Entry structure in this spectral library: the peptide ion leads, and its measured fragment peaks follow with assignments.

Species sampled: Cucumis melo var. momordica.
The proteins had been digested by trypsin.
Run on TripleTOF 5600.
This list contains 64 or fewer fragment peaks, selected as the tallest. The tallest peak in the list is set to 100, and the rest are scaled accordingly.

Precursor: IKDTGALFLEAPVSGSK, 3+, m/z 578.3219
[
102.0540   9 (E immonium)
120.0814   57 (F immonium)
129.1006   29 (y1-H2O)
130.0860   9 (y1-NH3)
136.0758   14
147.1139   8 (y1)
159.0885   8
185.0940   9
185.1615   8
199.1812   9
209.0938   9
233.1698   14
243.1384   14
301.2036   9
369.2091   9
378.1965   15 (y4)
387.2270   8
388.2212   9
390.2098   12
430.2279   8
467.1823   8
532.2346   8
574.3199   47 (y6)
586.3205   11 (b6)
615.3229   8
645.3553   36 (y7)
654.3076   8
656.3248   12
671.4326   8
681.3992   8 (b7-H2O)
684.3943   8
687.3722   8
690.3190   8
699.4082   29 (b7)
700.3816   12
703.3532   8
718.3838   11
733.3900   11
756.3805   15 (y8-H2O)
774.4006   88 (y8)
828.4556   6 (b8-H2O)
833.4370   6
846.4680   100 (b8)
859.3917   6
887.4790   25 (y9)
914.4991   8
917.3562   6
929.3984   6
941.5428   6 (b9-H2O)
959.5519   9 (b9)
1013.4750   5
1030.4199   6
1046.5386   5
1048.4448   6
1088.5852   8 (b10)
1100.4336   6
1128.5039   5
1208.5021   3
1227.6688   3
1238.5839   3
1246.5403   3
1267.5050   3
1345.5941   12
1750.7563   6
]
Conf.: almost certain, 99%

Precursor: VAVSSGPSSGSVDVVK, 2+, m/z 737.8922
[
129.1022   2 (y1-H2O)
143.1193   13 (a2)
147.1145   7 (y1)
159.1127   3 (internal-VS-CO)
171.1126   51 (b2)
187.1079   8 (internal-VS)
225.1611   6
240.1377   2
246.1821   5 (y2)
256.1324   4
258.1461   7 (internal-AVS)
270.1812   24 (b3)
309.1558   3
312.1933   4
313.1518   3
327.1677   7
331.1659   2
339.2025   6 (b4-H2O)
345.1766   3 (internal-AVSS)
345.2484   3 (y3)
357.2122   11 (b4)
384.1902   8
396.2243   2
399.2220   2
402.1993   10
408.2266   3
426.2346   6 (b5-H2O)
444.2477   4 (b5)
460.2769   7 (y4)
465.2454   4
473.2717   3 (a6)
483.2503   9 (b6-H2O)
501.2675   8 (b6)
559.3439   3 (y5)
630.2676   3
646.3807   3 (y6)
703.3968   22 (y7)
711.3450   2
728.8848   4 (precursor-H2O++)
729.3536   6
790.4299   17 (y8)
828.4073   3
877.4602   10 (y9)
960.4309   4
974.5151   71 (y10)
974.5207   10
976.5279   3
1013.5248   3 (y11-H2O)
1031.5388   87 (y11)
1031.5453   9
1059.4939   5
1100.5741   7 (y12-H2O)
1118.5734   63 (y12)
1118.5776   3
1120.5748   5
1169.5667   6
1187.5823   5 (y13-H2O)
1205.5992   9 (y13)
1205.6041   100
1229.6079   4 (b14)
1304.6714   32 (y14)
1375.7109   4 (y15)
1375.7170   3
1474.7806   17 (precursor)
]
Conf.: almost certain, 99%